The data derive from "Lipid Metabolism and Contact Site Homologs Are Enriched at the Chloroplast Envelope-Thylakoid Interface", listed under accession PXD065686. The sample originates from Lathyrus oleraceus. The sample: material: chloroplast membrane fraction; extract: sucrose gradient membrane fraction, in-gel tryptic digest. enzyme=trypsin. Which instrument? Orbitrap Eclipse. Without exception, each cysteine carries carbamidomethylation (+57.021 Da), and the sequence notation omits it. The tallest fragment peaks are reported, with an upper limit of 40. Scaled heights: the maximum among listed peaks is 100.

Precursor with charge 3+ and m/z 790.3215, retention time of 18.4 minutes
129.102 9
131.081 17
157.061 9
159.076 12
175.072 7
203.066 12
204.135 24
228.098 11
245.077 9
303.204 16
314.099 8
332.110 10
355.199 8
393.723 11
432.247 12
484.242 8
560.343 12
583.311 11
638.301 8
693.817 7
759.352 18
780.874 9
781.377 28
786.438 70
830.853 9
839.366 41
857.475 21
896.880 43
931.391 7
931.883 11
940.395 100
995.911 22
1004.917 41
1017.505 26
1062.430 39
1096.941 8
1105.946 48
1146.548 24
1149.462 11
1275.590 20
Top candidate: ASSDESDCNQEECAPEKEVGK
Estimated probability: 99%
Chemical formula: C91H145N27O43S2 | Calculated mass: 2367.9431 Da | Precursor error: -0.2 ppm | Cleavages seen: 17 of 20 | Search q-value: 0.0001 | Protein: Uncharacterized protein (KIW84_056192, A0A9D4WYN2) | Residues: 40-60
Peak labels:
y1-H2O: 129.102
a2: 131.081
int(SS-H2O): 157.061
b2: 159.076
int(SS): 175.072
int(SD): 203.066
y2: 204.135
b3-H2O: 228.098
int(DE): 245.077
y3: 303.204
int(SDE-H2O): 314.099
int(SDE): 332.110
int(PEK): 355.199
y7²⁺: 393.723
y4: 432.247
int(PEKE): 484.242
y5: 560.343
int(PEKEV): 583.311
y11²⁺: 638.301
y12-NH3²⁺: 693.817
y13²⁺: 759.352
y7: 786.438
y14-NH3²⁺: 830.853
y14²⁺: 839.366
y8: 857.475
y15²⁺: 896.880
y16-H2O²⁺: 931.391
y16-NH3²⁺: 931.883
y16²⁺: 940.395
y17-H2O²⁺: 995.911
y17²⁺: 1004.917
y9: 1017.505
y18²⁺: 1062.430
y19-H2O²⁺: 1096.941
y19²⁺: 1105.946
y10: 1146.548
y20²⁺: 1149.462
y11: 1275.590